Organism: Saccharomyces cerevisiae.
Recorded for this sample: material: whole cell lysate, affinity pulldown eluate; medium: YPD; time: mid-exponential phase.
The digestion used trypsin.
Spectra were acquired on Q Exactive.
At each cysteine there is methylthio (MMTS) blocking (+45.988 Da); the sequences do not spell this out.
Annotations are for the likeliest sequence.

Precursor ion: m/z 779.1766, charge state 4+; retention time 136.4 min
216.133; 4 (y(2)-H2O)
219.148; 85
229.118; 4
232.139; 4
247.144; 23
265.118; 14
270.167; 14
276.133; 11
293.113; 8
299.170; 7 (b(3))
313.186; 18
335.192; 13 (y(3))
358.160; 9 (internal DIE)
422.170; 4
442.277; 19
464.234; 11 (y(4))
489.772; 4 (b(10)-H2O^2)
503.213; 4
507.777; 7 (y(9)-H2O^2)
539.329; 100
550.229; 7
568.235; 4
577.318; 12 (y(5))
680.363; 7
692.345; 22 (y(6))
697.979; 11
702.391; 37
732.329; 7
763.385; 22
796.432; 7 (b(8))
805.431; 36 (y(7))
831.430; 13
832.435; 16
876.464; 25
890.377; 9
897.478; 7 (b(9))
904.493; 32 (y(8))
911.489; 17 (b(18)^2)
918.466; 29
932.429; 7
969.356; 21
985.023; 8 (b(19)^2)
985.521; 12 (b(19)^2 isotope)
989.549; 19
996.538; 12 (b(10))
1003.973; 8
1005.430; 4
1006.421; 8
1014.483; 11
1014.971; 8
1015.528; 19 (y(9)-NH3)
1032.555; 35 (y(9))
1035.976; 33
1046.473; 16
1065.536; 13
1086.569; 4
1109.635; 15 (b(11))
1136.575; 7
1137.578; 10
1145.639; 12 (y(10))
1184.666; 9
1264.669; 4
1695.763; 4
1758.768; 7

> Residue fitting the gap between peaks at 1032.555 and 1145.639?
The peaks are 113.084 apart, matching leucine or isoleucine (L/I) with residue mass 113.084.

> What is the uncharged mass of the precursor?
3112.677 Da, the result of (m/z minus 1.00728) times 4.

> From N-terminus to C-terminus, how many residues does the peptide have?
29 residues long.

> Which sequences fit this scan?
GLQKPNSATVLKPASQSNFIQVLDIETSK, very strong

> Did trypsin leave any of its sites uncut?
No.

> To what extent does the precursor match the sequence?
The calculated m/z comes out at 779.1765, for an error of +0.1 ppm.